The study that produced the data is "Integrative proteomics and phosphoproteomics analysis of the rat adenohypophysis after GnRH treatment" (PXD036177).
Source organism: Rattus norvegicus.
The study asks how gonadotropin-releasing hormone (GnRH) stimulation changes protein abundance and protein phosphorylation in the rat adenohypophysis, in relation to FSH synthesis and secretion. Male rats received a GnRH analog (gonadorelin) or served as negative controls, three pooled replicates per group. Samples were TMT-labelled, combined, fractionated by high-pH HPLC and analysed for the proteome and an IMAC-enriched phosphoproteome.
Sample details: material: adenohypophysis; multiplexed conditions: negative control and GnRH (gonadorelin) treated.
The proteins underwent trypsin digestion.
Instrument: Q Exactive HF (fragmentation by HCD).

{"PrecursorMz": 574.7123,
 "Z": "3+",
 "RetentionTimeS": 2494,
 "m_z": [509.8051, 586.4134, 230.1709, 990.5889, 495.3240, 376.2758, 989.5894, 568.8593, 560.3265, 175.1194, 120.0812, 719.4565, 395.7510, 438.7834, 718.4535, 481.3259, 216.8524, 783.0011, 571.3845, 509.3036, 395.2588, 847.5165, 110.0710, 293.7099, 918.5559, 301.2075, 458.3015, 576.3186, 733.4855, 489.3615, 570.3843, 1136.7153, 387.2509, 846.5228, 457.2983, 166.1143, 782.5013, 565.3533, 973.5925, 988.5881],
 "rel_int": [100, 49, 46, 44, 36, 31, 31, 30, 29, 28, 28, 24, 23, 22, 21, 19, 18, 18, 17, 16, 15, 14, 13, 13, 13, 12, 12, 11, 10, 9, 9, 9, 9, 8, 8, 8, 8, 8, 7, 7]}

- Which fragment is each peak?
  376.2758 is y1, 489.3615 is y2, 586.4134 is y3, 293.7099 is y3^2, 733.4855 is y4, 438.7834 is b4^2, 495.3240 is b5^2, 1136.7153 is b6, 568.8593 is b6^2, 458.3015 is y6-H2O^2, 120.0812 is imm(F), 230.1709 is tag ion

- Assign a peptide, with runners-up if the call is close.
  (+229.16)-K(+229.16)TTSLFPIK(+229.16), confident

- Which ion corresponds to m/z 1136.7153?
  The annotation at m/z 1136.7153 is b6, which stands for the first 6 residues (KTTSLF), charge 1+.